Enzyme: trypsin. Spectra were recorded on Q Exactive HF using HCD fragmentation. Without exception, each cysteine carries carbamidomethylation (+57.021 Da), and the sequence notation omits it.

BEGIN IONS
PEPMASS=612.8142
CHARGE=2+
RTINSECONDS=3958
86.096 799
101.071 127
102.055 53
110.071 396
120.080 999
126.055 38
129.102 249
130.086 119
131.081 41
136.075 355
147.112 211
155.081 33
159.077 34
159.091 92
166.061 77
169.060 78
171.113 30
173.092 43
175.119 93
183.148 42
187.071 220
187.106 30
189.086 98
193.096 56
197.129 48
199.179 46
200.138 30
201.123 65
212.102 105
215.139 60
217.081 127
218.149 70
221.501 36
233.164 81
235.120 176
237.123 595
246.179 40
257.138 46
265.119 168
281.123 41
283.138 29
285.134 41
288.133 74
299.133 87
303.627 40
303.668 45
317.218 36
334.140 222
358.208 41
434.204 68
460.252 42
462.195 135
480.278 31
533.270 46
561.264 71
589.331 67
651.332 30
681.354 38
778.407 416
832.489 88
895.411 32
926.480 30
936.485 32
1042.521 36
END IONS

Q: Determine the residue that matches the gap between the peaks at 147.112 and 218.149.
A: A gap of 71.037 fits alanine (A), residue mass 71.037.

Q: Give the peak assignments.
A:
86.096: L/I immonium
102.055: a1
120.080: F immonium
129.102: y1-H2O
130.086: y1-NH3
136.075: Y immonium
147.112: y1
159.077: a2
169.060: b2-H2O
171.113: int VA
187.071: b2
200.138: y2-H2O
201.123: y2-NH3
218.149: y2
281.123: int PSN-H2O
299.133: int PSN
317.218: y3
334.140: b3
462.195: int PSNY
480.278: y4
561.264: int PSNYV
681.354: y6
778.407: y7

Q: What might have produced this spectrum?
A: EGFIPSNYVAK 0.99